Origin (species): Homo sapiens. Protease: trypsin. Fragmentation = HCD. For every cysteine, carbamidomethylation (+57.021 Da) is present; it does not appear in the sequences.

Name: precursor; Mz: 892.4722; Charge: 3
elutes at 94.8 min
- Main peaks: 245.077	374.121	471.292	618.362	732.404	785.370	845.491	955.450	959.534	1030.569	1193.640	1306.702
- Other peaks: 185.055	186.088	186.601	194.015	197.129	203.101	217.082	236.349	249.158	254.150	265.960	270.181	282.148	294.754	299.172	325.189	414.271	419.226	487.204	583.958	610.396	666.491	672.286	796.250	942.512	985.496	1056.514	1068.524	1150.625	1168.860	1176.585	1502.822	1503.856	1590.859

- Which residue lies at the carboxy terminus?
  Lysine, written K.

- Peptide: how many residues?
  24 residues long.

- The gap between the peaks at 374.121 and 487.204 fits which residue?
  The gap is 113.083, which matches leucine or isoleucine (L/I), residue mass 113.084.

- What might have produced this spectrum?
  #1 DEELGQLSTISPVLYANINFPNLK [near certain, 99%]

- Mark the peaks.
  186.088 = int(GQ), 197.129 = int(PV), 217.082 = a2, 245.077 = b2, 299.172 = int(LGQ), 325.189 = int(PNL), 374.121 = b3, 471.292 = y4, 487.204 = b4, 618.362 = y5, 672.286 = b6, 732.404 = y6, 785.370 = b7, 845.491 = y7, 942.512 = y8-17, 959.534 = y8, 1030.569 = y9, 1068.524 = b10-18, 1193.640 = y10, 1502.822 = y13